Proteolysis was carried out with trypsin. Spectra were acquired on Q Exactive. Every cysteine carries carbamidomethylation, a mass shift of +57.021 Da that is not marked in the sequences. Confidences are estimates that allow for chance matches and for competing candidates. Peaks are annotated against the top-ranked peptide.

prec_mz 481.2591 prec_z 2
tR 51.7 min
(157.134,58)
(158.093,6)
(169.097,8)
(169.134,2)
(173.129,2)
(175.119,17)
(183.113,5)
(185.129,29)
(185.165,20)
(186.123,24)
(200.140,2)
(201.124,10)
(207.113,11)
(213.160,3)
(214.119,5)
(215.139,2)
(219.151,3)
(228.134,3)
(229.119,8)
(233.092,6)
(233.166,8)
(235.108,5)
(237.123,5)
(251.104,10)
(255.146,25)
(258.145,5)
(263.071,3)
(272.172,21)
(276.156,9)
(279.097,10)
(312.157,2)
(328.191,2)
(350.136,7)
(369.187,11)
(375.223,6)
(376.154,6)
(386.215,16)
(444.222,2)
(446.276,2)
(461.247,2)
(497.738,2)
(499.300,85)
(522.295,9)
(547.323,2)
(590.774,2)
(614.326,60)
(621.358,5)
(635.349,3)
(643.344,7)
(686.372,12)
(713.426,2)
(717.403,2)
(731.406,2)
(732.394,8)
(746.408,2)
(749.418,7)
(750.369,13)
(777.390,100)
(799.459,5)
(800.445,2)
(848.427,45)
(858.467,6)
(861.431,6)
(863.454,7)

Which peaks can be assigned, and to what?
157.134 [a_2], 158.093 [y_1-17], 175.119 [y_1], 185.129 [b_2], 200.140 [int IN-28], 201.124 [int DI-28], 207.113 [int AY-28], 228.134 [int IN], 229.119 [int DI], 235.108 [int AY], 251.104 [int YD-28], 255.146 [y_2-17], 272.172 [y_2], 279.097 [int YD], 350.136 [int AYD], 369.187 [y_3-17], 386.215 [y_3], 499.300 [y_4], 614.326 [y_5], 777.390 [y_6], 848.427 [y_7]

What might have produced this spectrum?
LAYDINPR, probability 99%